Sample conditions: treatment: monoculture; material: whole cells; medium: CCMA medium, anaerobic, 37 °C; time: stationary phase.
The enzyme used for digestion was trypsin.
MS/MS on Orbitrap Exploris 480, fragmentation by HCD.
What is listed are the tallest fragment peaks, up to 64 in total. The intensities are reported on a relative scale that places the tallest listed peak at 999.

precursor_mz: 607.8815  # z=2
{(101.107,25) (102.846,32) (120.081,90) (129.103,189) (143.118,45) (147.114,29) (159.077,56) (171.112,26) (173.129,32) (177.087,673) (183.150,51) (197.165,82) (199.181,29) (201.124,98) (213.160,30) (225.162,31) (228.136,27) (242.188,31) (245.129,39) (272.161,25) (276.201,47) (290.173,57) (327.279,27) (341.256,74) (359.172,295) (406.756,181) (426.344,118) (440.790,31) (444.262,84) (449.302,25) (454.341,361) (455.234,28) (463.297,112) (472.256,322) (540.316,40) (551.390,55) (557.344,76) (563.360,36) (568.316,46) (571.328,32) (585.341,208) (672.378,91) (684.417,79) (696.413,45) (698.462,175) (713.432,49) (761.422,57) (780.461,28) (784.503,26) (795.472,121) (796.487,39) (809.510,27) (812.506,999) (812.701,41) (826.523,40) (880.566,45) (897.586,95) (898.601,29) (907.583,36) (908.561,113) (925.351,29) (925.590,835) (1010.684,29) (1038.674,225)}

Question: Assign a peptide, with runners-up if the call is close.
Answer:
1. KIVLPFNLISA, 99%

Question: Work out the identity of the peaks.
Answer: y2 +SA 177.087, y3 +I 290.173, y7 761.422, b2 +KI 242.188, b3 +V 341.256, b4 +L 454.341, b5 +P 551.390, b5++ 276.201, b6 +F 698.462, b7 +N 812.506, b7++ 406.756, b8 +L 925.590, b8++ 463.297, b9 +I 1038.674, b10++ +S 563.360, y2-H2O 159.077, y3-H2O 272.161, b2-NH3 225.162, b7-NH3 795.472, b8-H2O 907.583, b8-NH3 908.561, a1 101.107, a4 426.344, a9 1010.684, int IS-CO 173.129, int IS 201.124, int IV 213.160, int NL 228.136, int PF 245.129, int PFN 359.172, int LPFN 472.256, int PFNLI 585.341, int PFNLIS 672.378, immonium F 120.081

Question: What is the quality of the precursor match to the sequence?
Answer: The calculated m/z equals 607.8790; accordingly, the error equals +4.1 ppm.